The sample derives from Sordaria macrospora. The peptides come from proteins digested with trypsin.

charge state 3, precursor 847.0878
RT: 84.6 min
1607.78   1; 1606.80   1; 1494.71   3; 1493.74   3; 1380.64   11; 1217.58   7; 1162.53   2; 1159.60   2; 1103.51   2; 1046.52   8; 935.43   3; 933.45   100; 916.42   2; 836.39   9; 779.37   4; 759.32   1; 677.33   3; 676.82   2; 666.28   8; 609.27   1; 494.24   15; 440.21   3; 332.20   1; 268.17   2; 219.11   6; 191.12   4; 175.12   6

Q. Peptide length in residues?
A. A total of 23 residues.

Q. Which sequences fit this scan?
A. AFIDQGLDDKNYIIPGLGDFGDR (confidence 0.99)

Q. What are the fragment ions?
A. y9 = 933.45 | y4 = 494.24 | b12 = 1380.64 | y8 = 836.39 | y6 = 666.28 | y10 = 1046.52 | b11 = 1217.58 | b2 = 219.11 | y1 = 175.12 | y7 = 779.37 | a2 = 191.12 | b13 = 1493.74 | internal PGLGD = 440.21 | y9-NH3 = 916.42 | y11 = 1159.60 | internal IPG = 268.17 | b3 = 332.20 | y5 = 609.27 | b14 = 1606.80

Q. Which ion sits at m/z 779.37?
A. The ion y7 gives the peak at m/z 779.37; it corresponds to the last 7 residues (LGDFGDR), charge 1+.

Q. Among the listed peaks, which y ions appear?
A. y1, y4, y5, y6, y7, y8, y9, y10 and y11.

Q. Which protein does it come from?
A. uracil phosphoribosyltransferase (SMACR_07016, A0A8S8ZFL1), residues 218 to 240.

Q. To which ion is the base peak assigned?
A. What appears at m/z 933.45 is y9, namely the last 9 residues (PGLGDFGDR), charge 1+.